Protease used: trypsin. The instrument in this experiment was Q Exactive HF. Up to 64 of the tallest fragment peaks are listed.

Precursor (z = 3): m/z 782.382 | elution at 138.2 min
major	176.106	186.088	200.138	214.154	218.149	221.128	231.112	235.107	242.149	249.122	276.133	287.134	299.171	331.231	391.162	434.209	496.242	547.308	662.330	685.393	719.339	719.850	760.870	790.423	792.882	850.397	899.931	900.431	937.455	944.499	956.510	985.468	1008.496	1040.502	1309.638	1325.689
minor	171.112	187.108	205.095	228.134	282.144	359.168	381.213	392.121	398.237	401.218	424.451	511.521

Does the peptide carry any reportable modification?
Yes, it bears oxidation on M15.

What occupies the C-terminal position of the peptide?
Lysine [K].

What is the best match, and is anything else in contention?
{"FTQGLVDFGASDVAM[Oxidation]KDSEIAK": "confident, 99%"}

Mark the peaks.
171.112 is internal GL, 186.088 is internal QG, 200.138 is y2-H2O, 205.095 is internal FG, 218.149 is y2, 221.128 is a2, 231.112 is b2-H2O, 249.122 is b2, 276.133 is internal FGA, 287.134 is internal TQG, 299.171 is internal QGL, 331.231 is y3, 359.168 is b3-H2O, 391.162 is internal M[Oxidation]KD, 398.237 is internal QGLV, 434.209 is b4, 496.242 is y9-NH3²⁺, 547.308 is y5, 662.330 is y6, 719.339 is y14²⁺, 790.423 is y7, 792.882 is y15²⁺, 850.397 is y16²⁺, 899.931 is b17²⁺, 900.431 is b17²⁺ M+1, 937.455 is y8, 944.499 is y9-CH4SO, 1008.496 is y9, 1040.502 is y20-NH3²⁺, 1309.638 is y12

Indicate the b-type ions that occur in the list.
b2, b4 and b17.

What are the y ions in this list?
y2, y3, y5, y6, y7, y8, y9, y12, y14, y15 and y16.

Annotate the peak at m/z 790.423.
m/z 790.423 = y7; the last 7 residues (KDSEIAK), charge 1+.